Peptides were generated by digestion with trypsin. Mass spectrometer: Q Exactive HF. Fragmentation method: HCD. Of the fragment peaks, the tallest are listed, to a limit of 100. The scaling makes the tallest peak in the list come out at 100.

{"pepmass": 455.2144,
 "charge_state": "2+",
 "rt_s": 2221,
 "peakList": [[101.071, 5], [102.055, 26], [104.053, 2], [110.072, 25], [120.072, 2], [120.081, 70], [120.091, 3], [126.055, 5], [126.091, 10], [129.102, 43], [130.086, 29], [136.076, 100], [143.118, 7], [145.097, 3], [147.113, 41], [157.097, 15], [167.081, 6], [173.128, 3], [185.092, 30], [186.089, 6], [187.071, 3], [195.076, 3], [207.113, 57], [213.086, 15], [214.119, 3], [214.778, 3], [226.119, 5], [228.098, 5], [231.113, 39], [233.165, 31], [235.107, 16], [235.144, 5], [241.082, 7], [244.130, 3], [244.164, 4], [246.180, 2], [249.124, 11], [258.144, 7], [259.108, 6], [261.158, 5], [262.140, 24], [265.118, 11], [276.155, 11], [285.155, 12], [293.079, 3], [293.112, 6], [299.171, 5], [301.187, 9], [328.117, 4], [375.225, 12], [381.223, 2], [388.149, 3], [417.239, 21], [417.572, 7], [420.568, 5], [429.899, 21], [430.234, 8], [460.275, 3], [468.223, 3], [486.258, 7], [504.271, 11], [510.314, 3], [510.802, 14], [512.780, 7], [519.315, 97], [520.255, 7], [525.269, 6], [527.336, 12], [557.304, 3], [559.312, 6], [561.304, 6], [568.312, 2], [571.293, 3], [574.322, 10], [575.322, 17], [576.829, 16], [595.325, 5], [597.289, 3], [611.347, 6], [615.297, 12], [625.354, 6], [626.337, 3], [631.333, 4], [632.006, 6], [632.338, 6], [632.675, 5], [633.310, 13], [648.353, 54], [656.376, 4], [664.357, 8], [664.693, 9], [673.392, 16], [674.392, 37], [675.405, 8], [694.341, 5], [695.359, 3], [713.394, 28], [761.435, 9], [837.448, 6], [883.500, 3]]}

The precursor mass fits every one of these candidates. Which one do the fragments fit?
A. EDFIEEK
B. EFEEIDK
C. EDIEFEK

B, that is, EFEEIDK.

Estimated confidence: firm
Annotated peaks: F immonium (120.081), y1-18 (129.102), y1 (147.113), y1-17 (130.086), a1 (102.055), y2 (262.140), y5 (633.310), y5-18 (615.297), y3 (375.225), y4 (504.271), a2 (249.124), y4-18 (486.258), b2-18 (259.108), y2-18 (244.130), b3-18 (388.149)